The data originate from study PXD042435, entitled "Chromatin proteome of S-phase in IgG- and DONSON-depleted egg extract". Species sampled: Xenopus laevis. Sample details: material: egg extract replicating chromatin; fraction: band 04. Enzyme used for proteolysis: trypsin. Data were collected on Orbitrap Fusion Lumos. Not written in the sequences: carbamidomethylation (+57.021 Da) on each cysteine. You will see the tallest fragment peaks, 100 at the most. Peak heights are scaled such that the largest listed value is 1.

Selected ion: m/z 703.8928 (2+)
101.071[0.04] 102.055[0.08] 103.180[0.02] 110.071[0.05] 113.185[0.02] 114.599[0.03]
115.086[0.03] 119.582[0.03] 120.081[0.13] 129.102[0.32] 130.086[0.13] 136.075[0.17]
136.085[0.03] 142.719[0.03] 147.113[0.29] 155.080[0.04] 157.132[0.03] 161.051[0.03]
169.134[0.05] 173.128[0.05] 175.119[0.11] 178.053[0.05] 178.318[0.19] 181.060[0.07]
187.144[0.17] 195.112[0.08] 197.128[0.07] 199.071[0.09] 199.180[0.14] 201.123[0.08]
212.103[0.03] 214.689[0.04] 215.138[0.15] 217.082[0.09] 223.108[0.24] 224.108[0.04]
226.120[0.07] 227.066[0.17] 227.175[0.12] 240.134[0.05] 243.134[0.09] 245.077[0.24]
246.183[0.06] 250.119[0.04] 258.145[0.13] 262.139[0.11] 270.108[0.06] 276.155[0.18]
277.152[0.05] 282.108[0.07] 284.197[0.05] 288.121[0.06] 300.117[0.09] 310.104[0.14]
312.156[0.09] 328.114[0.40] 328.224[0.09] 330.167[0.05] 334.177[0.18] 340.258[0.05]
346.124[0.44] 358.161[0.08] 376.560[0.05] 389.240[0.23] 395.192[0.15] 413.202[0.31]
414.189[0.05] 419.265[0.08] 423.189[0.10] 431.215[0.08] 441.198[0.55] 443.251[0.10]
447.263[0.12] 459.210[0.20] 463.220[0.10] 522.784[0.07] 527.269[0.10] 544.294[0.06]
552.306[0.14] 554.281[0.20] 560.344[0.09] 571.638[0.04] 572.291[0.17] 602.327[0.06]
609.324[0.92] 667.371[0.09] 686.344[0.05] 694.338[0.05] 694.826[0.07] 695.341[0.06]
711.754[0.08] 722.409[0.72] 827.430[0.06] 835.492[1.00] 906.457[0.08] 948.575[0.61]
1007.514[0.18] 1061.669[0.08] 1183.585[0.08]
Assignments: 102.055 = a1 | 129.102 = y1-18 | 130.086 = y1-17 | 136.075 = imm Y | 147.113 = y1 | 187.144 = int(TL-28) | 197.128 = int(TL-18) | 199.180 = int(LL-28) | 215.138 = int(TL) | 217.082 = a2 | 227.066 = b2-18 | 227.175 = int(LL) | 243.134 = int(LE) | 245.077 = b2 | 258.145 = y2-18 | 276.155 = y2 | 277.152 = int(YL) | 284.197 = int(LIG) | 312.156 = int(DTL-18) | 328.114 = b3-18 | 328.224 = int(TLL) | 330.167 = int(DTL) | 334.177 = int(IGY) | 340.258 = int(LLL) | 346.124 = b3 | 389.240 = y3 | 431.215 = a4 | 441.198 = b4-18 | 443.251 = int(DTLL) | 447.263 = int(LIGY) | 459.210 = b4 | 463.220 = int(GYLE) | 544.294 = a5 | 552.306 = y4 | 554.281 = b5-18 | 572.291 = b5 | 609.324 = y5 | 667.371 = b6-18 | 722.409 = y6 | 835.492 = y7 | 948.575 = y8 | 1061.669 = y9
Proposed peptide: EDTLLLIGYLEK 0.99
PTMs: none | Chemical formula: C65H107N13O21 | Residues the ladder does not order: E1-D2